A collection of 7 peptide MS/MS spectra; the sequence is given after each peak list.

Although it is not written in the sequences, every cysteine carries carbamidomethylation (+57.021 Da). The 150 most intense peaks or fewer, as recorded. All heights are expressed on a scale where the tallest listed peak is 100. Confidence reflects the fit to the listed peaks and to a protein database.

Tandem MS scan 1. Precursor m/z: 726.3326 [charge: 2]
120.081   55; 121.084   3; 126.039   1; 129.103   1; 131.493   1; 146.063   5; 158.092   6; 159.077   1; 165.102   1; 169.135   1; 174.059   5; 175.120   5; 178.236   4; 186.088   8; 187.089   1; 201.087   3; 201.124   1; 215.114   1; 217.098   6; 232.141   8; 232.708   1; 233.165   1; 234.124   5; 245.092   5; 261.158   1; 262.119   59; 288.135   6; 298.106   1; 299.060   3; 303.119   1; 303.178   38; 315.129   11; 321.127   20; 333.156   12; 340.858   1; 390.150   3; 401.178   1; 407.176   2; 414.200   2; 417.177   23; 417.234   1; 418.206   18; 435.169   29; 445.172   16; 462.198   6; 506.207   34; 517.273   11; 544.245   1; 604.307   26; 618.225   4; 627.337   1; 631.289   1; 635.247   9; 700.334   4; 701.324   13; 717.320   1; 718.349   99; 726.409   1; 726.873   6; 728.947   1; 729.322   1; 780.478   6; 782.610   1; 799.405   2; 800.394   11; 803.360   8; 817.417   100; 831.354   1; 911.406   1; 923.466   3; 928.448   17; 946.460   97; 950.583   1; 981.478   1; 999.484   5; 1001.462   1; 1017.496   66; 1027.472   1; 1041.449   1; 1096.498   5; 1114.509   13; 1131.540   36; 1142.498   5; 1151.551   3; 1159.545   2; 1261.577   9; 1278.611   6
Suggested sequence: [+42.0106]-MFNAEVNSVDAGR
Estimated probability: 99%
Not ruled out: none
Identified fragments:
120.081	F immonium
121.084	F immonium isotope
146.063	a1
158.092	y1-NH3
174.059	b1
175.120	y1
186.088	internal-NA
187.089	internal-NA isotope
201.087	internal-AE
215.114	y2-NH3
232.141	y2
234.124	internal-FN-CO
262.119	internal-FN
303.119	b2-H2O
303.178	y3
315.129	internal-NAE
321.127	b2
333.156	internal-FNA
401.178	y4-NH3
407.176	a3
414.200	internal-NAEV
418.206	y4
435.169	b3
462.198	internal-FNAE
506.207	b4
517.273	y5
604.307	y6
618.225	b5-NH3
631.289	y12-NH3^2+
635.247	b5
700.334	y7-H2O
701.324	y7-NH3
718.349	y7
799.405	y8-H2O
800.394	y8-NH3
817.417	y8
928.448	y9-H2O
946.460	y9
999.484	y10-H2O
1017.496	y10
1114.509	y11-NH3
1131.540	y11
1261.577	y12-NH3
1278.611	y12

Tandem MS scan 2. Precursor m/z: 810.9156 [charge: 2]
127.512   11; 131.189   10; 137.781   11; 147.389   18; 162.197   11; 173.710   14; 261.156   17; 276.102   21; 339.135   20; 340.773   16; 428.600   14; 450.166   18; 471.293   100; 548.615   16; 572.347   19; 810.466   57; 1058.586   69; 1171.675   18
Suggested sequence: SSM[+15.9949]QIGNTTITPLNK
Estimated probability: 90%
Not ruled out: none
Identified fragments:
261.156	y2
276.102	internal-M[+15.9949]Q
450.166	b4
471.293	y4
572.347	y5
1058.586	y10
1171.675	y11

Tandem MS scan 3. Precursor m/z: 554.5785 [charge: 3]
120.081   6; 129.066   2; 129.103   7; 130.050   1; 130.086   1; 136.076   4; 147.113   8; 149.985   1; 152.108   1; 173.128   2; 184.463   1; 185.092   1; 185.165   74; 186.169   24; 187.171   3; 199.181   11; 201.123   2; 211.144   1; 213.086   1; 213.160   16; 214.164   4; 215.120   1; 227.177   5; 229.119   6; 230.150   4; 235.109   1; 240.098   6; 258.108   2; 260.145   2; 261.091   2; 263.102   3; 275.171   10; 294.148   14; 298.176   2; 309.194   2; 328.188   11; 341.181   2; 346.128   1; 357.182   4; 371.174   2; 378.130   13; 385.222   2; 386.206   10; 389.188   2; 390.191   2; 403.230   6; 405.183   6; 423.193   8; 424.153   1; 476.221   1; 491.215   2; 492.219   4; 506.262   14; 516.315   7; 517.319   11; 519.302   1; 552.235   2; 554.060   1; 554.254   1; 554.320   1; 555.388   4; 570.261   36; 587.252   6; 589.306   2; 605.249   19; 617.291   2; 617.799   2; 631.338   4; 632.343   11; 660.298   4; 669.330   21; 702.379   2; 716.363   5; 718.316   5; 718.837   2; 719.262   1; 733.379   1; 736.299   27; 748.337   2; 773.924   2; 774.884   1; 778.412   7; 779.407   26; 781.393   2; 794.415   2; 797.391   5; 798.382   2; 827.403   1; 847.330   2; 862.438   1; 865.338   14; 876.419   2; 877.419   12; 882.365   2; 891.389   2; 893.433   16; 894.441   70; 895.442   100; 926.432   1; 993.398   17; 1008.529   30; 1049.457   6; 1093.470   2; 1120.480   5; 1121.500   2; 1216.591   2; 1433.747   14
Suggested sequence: KMESEMEQVFEM[+15.9949]K
Estimated probability: 99%
Not ruled out: none
Identified fragments:
120.081	F immonium
129.103	y1-H2O
130.086	y1-NH3
147.113	y1
230.150	y2-CH4SO
260.145	b2
294.148	y2
346.128	internal-ESE
371.174	b3-H2O
389.188	b3
390.191	y6-H2O^2+
405.183	y3-H2O
423.193	y3
424.153	internal-FEM[+15.9949]
476.221	b4
506.262	y4-CH4SO
570.261	y4
587.252	b5-H2O
605.249	b5
669.330	y5
719.262	b6-NH3
736.299	b6
797.391	y6
847.330	b7-H2O
862.438	y7-CH4SO
865.338	b7
926.432	y7
993.398	b8

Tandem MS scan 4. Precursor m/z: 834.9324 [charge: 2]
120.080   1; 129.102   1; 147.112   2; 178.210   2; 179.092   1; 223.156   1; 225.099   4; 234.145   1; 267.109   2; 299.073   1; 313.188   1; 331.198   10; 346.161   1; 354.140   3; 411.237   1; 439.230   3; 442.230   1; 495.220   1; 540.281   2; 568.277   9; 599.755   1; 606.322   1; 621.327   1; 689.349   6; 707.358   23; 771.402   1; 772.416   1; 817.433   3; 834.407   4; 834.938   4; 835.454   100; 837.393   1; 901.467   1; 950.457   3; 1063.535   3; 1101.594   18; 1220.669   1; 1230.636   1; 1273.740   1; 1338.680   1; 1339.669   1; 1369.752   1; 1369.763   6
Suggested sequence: TLSHEPDGLIFQPSK
Estimated probability: 99%
Not ruled out: none
Identified fragments:
120.080	F immonium
129.102	y1-H2O
147.112	y1
225.099	internal-SH
234.145	y2
267.109	internal-HE
313.188	y3-H2O
331.198	y3
354.140	internal-SHE
411.237	a4
439.230	b4
442.230	y4-NH3
540.281	a5
568.277	b5
606.322	y5
834.938	parent^2+
950.457	b9
1063.535	b10
1101.594	y10
1230.636	y11
1338.680	b12

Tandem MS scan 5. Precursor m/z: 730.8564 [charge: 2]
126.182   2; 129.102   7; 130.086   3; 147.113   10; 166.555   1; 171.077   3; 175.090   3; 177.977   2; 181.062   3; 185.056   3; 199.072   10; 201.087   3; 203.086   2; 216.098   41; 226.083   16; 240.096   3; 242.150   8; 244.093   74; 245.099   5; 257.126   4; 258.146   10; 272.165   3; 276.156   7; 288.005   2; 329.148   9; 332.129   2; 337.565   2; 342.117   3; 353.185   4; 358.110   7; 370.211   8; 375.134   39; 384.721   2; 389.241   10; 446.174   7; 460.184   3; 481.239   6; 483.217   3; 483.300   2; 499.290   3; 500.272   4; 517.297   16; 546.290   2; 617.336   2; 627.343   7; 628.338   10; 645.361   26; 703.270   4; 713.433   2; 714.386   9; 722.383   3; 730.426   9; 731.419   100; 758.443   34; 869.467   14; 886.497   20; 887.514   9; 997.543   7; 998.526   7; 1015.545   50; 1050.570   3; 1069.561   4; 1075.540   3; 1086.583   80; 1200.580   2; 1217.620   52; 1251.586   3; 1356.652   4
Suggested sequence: NEMAEQLQQLEK
Estimated probability: 99%
Not ruled out: none
Identified fragments:
129.102	y1-H2O
130.086	y1-NH3
147.113	y1
175.090	internal-MA-CO
201.087	internal-AE
203.086	internal-MA
216.098	a2
226.083	b2-H2O
242.150	internal-QL
244.093	b2
245.099	b2 isotope
257.126	internal-QQ
258.146	y2-H2O
276.156	y2
329.148	internal-AEQ
332.129	internal-EMA
358.110	b3-NH3
370.211	internal-QLQ
375.134	b3
389.241	y3
446.174	b4
460.184	internal-MAEQ
499.290	y4-H2O
500.272	y4-NH3
517.297	y4
627.343	y5-H2O
628.338	y5-NH3
645.361	y5
703.270	b6
758.443	y6
869.467	y7-NH3
886.497	y7
997.543	y8-H2O
998.526	y8-NH3
1015.545	y8
1069.561	y9-NH3
1086.583	y9
1217.620	y10

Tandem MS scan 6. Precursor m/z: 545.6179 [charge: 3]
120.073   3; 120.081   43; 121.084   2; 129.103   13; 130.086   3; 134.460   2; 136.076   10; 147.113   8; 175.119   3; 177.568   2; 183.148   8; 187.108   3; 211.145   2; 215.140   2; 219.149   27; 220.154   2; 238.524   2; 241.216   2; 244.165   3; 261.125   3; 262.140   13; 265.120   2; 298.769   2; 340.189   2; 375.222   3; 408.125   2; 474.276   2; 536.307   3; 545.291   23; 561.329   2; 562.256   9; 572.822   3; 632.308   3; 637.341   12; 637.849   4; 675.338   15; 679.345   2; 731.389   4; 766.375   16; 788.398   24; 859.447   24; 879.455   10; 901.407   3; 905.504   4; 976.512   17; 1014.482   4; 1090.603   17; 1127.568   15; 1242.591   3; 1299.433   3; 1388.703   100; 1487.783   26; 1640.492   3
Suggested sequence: FVDEGLRNESLLDK
Estimated probability: 99%
Not ruled out: none
Identified fragments:
120.081	F immonium
121.084	F immonium isotope
129.103	y1-H2O
130.086	y1-NH3
147.113	y1
219.149	a2
220.154	a2 isotope
262.140	y2
375.222	y3
572.822	y10^2+
637.341	y11^2+
637.849	y11^2+ isotope
1388.703	y12
1487.783	y13

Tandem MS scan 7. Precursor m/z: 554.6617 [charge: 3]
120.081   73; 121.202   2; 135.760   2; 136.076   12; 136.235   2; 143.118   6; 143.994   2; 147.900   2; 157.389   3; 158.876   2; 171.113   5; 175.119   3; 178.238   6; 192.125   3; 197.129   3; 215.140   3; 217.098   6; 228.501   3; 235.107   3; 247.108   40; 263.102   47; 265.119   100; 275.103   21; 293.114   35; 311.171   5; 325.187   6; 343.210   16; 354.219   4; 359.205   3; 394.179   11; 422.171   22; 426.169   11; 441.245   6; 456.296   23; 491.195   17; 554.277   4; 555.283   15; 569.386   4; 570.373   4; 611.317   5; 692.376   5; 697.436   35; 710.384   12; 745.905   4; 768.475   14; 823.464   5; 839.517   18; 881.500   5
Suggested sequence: VASAAPGGVLAAGALLAPR
Estimated probability: 99%
Not ruled out: none
Identified fragments:
143.118	a2
171.113	b2
175.119	y1
311.171	b4-H2O
343.210	y3
456.296	y4
569.386	y5
611.317	b8
692.376	b9-H2O
697.436	y7
710.384	b9
768.475	y8
823.464	b10
839.517	y9

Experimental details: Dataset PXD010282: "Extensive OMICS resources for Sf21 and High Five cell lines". Species in the dataset: Spodoptera frugiperda and Trichoplusia ni. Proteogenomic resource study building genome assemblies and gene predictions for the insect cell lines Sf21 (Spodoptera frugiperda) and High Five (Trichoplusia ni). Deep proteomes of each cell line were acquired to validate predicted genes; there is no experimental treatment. The protease here was trypsin. Fragment m/z values are singly charged equivalents where a charge could be assigned, and as recorded otherwise.